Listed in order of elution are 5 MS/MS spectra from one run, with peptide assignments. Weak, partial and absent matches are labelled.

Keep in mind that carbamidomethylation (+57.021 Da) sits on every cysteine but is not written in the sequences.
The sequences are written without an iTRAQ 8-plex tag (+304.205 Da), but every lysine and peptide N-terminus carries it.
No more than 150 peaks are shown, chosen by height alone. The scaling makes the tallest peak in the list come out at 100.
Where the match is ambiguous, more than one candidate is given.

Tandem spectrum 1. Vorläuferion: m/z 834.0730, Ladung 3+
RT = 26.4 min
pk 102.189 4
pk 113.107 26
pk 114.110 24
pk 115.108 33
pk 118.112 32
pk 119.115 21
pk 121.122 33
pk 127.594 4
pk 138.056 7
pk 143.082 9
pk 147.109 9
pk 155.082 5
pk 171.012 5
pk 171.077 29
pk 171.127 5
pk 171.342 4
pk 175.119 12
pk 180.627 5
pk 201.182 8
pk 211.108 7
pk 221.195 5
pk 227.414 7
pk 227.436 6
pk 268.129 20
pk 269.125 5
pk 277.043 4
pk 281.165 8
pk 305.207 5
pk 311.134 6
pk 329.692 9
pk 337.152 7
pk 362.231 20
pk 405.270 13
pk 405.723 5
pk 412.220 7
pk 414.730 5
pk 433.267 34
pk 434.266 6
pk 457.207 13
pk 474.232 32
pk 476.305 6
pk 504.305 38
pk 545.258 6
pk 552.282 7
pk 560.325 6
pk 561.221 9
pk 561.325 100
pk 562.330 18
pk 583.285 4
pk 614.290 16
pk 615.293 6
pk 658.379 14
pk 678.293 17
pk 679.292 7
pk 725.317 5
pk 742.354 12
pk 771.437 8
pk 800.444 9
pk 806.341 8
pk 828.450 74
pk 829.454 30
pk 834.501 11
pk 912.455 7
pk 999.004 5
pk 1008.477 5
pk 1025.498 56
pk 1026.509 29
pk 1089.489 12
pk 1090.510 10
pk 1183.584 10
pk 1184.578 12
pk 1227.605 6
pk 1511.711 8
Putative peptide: GAAGPP[+15.9949]GPP[+15.9949]GSAGTP[+15.9949]GLQGM[+15.9949]P[+15.9949]GER, probability 70%
Observed mass: 2499.197 Da
Peaks accounted for: b4+ at 561.325; b7+ at 828.450; y10-CH4SO+ at 1025.498; b3+ at 504.305; b2+ at 433.267; reporter ion at 121.122; reporter ion at 115.108; y4+ at 474.232; reporter ion at 118.112; b7+ isotope at 829.454; y10-CH4SO+ isotope at 1026.509; int. P[+15.9949]G at 171.077; reporter ion at 113.107; reporter ion at 114.110; reporter ion at 119.115; b1+ at 362.231; int. GPP[+15.9949] at 268.129; b4+ isotope at 562.330; y6+ at 678.293; y6-CH4SO+ at 614.290; b5+ at 658.379; a2+ at 405.270; y4-NH3+ at 457.207; y1+ at 175.119; y10+ at 1089.489; int. AA at 143.082; b6+ at 771.437; y7+ at 806.341; int. P[+15.9949]GLQ at 412.220; y6+ isotope at 679.292; y9-CH4SO+ at 912.455; int. PP[+15.9949] at 211.108; y6-CH4SO+ isotope at 615.293; y10++ at 545.258; a3+ at 476.305; y5++ at 311.134; int. GP at 155.082

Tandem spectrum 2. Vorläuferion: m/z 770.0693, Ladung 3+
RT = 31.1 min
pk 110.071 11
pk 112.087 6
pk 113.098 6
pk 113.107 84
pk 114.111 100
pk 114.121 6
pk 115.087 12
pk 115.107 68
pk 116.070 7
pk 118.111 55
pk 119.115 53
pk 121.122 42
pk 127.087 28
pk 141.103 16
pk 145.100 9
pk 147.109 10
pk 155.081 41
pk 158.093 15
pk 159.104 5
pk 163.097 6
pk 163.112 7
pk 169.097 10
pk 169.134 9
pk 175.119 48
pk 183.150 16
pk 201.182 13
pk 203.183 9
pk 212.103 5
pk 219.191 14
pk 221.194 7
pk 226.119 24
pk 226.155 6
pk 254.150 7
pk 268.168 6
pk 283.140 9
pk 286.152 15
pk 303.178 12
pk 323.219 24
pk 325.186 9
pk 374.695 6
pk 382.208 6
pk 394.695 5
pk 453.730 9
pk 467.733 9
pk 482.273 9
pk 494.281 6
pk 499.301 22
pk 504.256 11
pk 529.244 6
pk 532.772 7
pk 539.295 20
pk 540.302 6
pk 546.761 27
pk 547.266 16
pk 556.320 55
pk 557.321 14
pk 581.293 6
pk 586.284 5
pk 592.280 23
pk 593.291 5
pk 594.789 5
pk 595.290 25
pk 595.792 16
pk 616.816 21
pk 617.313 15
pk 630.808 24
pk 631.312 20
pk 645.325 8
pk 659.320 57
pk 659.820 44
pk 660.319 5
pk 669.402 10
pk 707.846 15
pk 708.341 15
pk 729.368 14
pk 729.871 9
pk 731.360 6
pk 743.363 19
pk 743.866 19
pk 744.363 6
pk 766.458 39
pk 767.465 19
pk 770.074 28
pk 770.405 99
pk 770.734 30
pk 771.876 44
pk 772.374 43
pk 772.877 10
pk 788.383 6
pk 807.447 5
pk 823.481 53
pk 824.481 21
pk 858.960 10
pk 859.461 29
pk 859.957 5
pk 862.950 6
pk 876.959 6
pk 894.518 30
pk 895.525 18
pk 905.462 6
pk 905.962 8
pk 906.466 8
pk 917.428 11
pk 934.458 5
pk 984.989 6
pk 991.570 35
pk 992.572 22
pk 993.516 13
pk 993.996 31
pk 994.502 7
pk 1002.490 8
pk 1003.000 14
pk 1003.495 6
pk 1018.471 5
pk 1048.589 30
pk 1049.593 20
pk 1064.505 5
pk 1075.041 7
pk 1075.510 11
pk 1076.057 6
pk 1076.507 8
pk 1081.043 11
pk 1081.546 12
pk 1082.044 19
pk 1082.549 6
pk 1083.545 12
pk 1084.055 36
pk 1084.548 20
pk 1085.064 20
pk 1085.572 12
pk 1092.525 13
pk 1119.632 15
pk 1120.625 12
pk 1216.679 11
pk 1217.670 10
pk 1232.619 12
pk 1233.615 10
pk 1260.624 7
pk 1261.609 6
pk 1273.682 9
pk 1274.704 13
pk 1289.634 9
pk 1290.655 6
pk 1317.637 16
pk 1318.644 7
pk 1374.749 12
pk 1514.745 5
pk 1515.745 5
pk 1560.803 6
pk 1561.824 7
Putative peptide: S[+27.9949]GDRGETGPAGPAGPIGPVGAR, probability 85%
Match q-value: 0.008 | Observed mass: 2307.186 Da
Peaks accounted for: reporter ion at 114.111; reporter ion at 113.107; reporter ion at 115.107; b11++ at 659.320; reporter ion at 118.111; y6+ at 556.320; y9+ at 823.481; reporter ion at 119.115; y1+ at 175.119; b14++ at 771.876; b11++ isotope at 659.820; b14++ isotope at 772.374; reporter ion at 121.122; int. GP at 155.081; y8+ at 766.458; y11+ at 991.570; y10+ at 894.518; y12+ at 1048.589; int. GP-CO at 127.087; precursor+++ at 770.074; b8++ at 546.761; b9++ at 595.290; b10++ at 630.808; int. GPA at 226.119; b3+ at 592.280; y11+ isotope at 992.572; y5+ at 499.301; y9+ isotope at 824.481; b10++ isotope at 631.312; y12+ isotope at 1049.593; y6-NH3+ at 539.295; b13++ at 743.363; b13++ isotope at 743.866; y8+ isotope at 767.465; y10+ isotope at 895.525; int. PA-CO at 141.103; b8++ isotope at 547.266; b9++ isotope at 595.792; b11+ at 1317.637; y3-NH3+ at 286.152; b12++ at 707.846; y1-NH3+ at 158.093; y13+ at 1119.632; y6+ isotope at 557.321; b8+ at 1092.525; a10+ at 1232.619; y16+ at 1374.749; y3+ at 303.178; b8-NH3+ at 1075.510; b6-NH3+ at 917.428; y14+ at 1216.679; int. PA at 169.097; b14++ 2nd isotope at 772.877; y19++ at 858.960; y7+ at 669.402; a10+ isotope at 1233.615; y5-NH3+ at 482.273; a11+ at 1289.634; int. GPAG at 283.140; int. GPIG at 325.186; b6++ at 467.733; b8-NH3+ isotope at 1076.507; b17++ isotope at 905.962; b17++ 2nd isotope at 906.466; b10+ at 1260.624; b11+ isotope at 1318.644; int. GPV at 254.150; imm(R-NH3) at 112.087; b5-NH3+ at 788.383; b17++ at 905.462; y6-NH3+ isotope at 540.302; int. GPI at 268.168; y18+ at 1560.803; reporter ion at 114.121; b13++ 2nd isotope at 744.363; b4++ at 374.695; b4-NH3+ at 731.360; b11++ 2nd isotope at 660.319; b9-H2O++ at 586.284; b7-NH3+ at 1018.471; b5-NH3++ at 394.695; b6+ at 934.458

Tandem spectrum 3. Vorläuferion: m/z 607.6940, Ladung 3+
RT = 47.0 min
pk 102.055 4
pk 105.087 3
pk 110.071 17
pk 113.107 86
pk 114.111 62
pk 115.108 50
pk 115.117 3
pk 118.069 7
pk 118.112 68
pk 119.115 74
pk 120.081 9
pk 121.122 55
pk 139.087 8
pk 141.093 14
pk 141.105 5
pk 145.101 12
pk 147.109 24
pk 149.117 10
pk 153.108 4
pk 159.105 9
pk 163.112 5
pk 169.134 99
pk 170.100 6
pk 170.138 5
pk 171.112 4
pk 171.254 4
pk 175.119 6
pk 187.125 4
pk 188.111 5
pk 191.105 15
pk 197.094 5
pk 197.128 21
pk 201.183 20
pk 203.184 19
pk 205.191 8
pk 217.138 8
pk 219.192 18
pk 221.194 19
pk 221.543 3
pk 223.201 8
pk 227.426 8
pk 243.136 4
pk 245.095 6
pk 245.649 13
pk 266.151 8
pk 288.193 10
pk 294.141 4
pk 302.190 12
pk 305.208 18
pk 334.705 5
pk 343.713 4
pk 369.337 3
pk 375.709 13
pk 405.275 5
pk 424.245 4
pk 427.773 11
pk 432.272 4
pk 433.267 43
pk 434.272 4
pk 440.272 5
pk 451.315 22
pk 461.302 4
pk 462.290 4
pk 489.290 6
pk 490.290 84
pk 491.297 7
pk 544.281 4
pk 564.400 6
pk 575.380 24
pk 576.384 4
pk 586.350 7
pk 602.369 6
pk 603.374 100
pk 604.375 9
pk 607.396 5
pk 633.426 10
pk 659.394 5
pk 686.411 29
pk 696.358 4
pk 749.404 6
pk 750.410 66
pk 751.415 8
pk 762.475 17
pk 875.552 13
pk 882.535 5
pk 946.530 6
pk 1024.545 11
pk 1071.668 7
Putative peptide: QGLM[+15.9949]PVLES[-18.0106]LK, probability 85%; or QGLM[+15.9949]PVLE[-18.0106]SLK, probability 5%
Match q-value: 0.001 | Observed mass: 1820.060 Da
Peaks accounted for for the leading candidate: b3+ at 603.374; int. PV-CO at 169.134; reporter ion at 113.107; b2+ at 490.290; reporter ion at 119.115; reporter ion at 118.112; b4+ at 750.410; reporter ion at 114.111; reporter ion at 121.122; reporter ion at 115.108; b1+ at 433.267; b4-CH4SO+ at 686.411; a3+ at 575.380; y1+ at 451.315; int. PV at 197.128; y4+ at 762.475; y5+ at 875.552; y3+ at 633.426; b3+ isotope at 604.375; b4+ isotope at 751.415; b2+ isotope at 491.297; y7+ at 1071.668; b3-NH3+ at 586.350; y2+ at 564.400; b6+ at 946.530; int. M[+15.9949]P at 245.095; int. PV-CO isotope at 170.138; b6-CH4SO+ at 882.535; a1+ at 405.275; imm(E) at 102.055; a3+ isotope at 576.384; b1+ isotope at 434.272; int. GL at 171.112; a2+ at 462.290; reporter ion at 115.117

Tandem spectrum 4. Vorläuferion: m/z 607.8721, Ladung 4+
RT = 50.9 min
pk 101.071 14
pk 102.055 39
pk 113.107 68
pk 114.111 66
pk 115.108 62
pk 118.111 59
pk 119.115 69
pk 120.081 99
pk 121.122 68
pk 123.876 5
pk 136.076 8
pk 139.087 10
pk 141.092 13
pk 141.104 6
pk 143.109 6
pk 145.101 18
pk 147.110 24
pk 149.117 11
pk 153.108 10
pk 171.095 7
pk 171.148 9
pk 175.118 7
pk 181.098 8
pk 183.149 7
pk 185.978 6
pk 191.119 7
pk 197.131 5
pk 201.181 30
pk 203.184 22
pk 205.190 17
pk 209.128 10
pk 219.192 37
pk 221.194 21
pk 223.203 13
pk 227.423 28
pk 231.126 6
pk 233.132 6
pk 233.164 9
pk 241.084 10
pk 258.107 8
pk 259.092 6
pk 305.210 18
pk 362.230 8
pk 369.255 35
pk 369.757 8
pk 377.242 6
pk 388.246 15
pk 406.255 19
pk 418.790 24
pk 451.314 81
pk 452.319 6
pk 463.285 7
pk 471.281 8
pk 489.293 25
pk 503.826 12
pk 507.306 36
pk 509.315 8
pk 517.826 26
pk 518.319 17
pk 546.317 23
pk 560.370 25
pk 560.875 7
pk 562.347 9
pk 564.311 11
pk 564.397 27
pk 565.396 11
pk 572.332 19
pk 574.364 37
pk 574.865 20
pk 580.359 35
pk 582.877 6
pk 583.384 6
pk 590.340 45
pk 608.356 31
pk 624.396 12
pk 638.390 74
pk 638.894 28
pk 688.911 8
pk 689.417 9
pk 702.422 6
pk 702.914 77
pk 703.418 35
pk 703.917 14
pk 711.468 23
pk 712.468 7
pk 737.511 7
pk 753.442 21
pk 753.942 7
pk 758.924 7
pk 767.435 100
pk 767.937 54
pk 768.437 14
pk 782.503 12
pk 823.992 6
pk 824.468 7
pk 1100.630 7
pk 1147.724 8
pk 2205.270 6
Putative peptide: KVES[-18.0106]LQEEIAFLK, probability 65%; or KVE[-18.0106]SLQEEIAFLK, probability 25%
Observed mass: 2427.459 Da
Peaks accounted for for the leading candidate: b8++ at 767.435; y1+ at 451.314; b7++ at 702.914; b6++ at 638.390; reporter ion at 119.115; reporter ion at 121.122; reporter ion at 113.107; reporter ion at 114.111; reporter ion at 115.108; reporter ion at 118.111; b8++ isotope at 767.937; imm(E) at 102.055; b5++ at 574.364; b7++ isotope at 703.418; b1++ at 369.255; b6++ isotope at 638.894; y2+ at 564.397; b4++ at 517.826; b2++ at 418.790; y3+ at 711.468; b5++ isotope at 574.865; cleaved tag at 305.210; imm(Q) at 101.071; b8++ 2nd isotope at 768.437; b7++ 2nd isotope at 703.917; y4+ at 782.503; y2+ isotope at 565.396; y9-H2O++ isotope at 689.417; y9-H2O++ at 688.911; int. QE at 258.107; b1++ isotope at 369.757; b4-NH3++ at 509.315; b5+ at 1147.724; b1+ at 737.511; b8-NH3++ at 758.924; y3+ isotope at 712.468; b9++ at 823.992; y1+ isotope at 452.319; int. EE at 259.092

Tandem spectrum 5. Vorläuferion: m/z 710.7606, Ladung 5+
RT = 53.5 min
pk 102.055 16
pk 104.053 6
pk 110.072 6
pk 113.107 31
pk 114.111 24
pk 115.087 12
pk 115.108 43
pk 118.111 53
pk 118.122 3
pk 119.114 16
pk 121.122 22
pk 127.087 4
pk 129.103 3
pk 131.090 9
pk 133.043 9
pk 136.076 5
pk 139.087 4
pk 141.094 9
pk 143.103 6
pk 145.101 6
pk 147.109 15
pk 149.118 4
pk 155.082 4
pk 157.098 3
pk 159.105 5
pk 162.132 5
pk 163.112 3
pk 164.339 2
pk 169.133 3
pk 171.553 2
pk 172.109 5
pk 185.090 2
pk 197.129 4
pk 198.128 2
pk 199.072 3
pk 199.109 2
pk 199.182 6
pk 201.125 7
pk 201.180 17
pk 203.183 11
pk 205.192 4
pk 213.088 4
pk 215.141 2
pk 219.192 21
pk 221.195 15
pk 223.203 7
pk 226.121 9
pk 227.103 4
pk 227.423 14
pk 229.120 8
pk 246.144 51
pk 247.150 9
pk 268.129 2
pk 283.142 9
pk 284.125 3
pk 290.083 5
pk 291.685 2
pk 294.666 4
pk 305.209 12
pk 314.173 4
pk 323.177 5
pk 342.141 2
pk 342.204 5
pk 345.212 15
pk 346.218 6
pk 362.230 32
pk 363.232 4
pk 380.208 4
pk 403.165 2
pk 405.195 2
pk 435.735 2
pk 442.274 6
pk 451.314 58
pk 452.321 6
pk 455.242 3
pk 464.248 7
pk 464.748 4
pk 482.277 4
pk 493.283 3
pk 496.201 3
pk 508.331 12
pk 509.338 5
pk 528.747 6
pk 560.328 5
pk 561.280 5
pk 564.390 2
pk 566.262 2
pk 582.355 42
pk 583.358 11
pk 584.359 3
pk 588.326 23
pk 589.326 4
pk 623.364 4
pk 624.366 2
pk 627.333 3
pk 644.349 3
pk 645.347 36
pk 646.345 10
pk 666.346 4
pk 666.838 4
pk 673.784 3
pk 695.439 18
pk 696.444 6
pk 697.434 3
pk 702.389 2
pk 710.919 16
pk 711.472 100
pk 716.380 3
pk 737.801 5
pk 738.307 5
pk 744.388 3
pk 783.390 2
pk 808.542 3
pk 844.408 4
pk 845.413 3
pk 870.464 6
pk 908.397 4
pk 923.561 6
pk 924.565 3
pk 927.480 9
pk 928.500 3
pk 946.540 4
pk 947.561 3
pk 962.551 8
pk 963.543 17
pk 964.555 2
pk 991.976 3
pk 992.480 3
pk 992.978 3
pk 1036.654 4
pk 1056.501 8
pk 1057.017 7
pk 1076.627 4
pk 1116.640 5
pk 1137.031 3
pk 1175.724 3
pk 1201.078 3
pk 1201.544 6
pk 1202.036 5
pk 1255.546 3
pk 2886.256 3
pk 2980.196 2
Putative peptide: GPEGPQGPP[+15.9949]GHVGP[+15.9949]P[+15.9949]GPDECEILDIIMK, probability 30%; or GPEGPQGPP[+15.9949]GHVGPP[+15.9949]GP[+15.9949]DECEILDIIMK, probability 30%
Observed mass: 3548.767 Da
Peaks accounted for for the leading candidate: y1+ at 451.314; reporter ion at 118.111; reporter ion at 115.108; y2+ at 582.355; b4+ at 645.347; b1+ at 362.230; reporter ion at 113.107; reporter ion at 114.111; b3+ at 588.326; reporter ion at 121.122; y3+ at 695.439; imm(E) at 102.055; reporter ion at 119.114; y2+ isotope at 583.358; b4+ isotope at 646.345; b7+ at 927.480; imm(C(cam)) at 133.043; b19++ at 1056.501; y3+ isotope at 696.444; b6+ at 870.464; y1+ isotope at 452.321; imm(M) at 104.053; y5+ at 923.561; imm(H) at 110.072; int. PP[+15.9949]GHVG at 561.280; int. ILD at 342.204; a3+ at 560.328; b3+ isotope at 589.326; b11++ at 666.346; b1+ isotope at 363.232; y6+ at 1036.654; b18++ at 991.976; b4-H2O+ at 627.333; y4+ at 808.542; b18++ 2nd isotope at 992.978; int. P[+15.9949]P[+15.9949]GPD at 496.201; y5+ isotope at 924.565; y2+ 2nd isotope at 584.359; int. PEG at 284.125; b13++ at 744.388; reporter ion at 118.122; b18++ isotope at 992.480; int. CEI at 403.165; y2++ at 291.685; int. GPP[+15.9949] at 268.129

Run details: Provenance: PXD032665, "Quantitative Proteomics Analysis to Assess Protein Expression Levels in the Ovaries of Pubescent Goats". The sample was sourced from Capra hircus. Sample conditions: strain: Anhui white goat; material: ovary; itraq mix: prepubertal and pubertal ovaries. Cleavage enzyme: trypsin. Acquisition instrument: Q Exactive HF.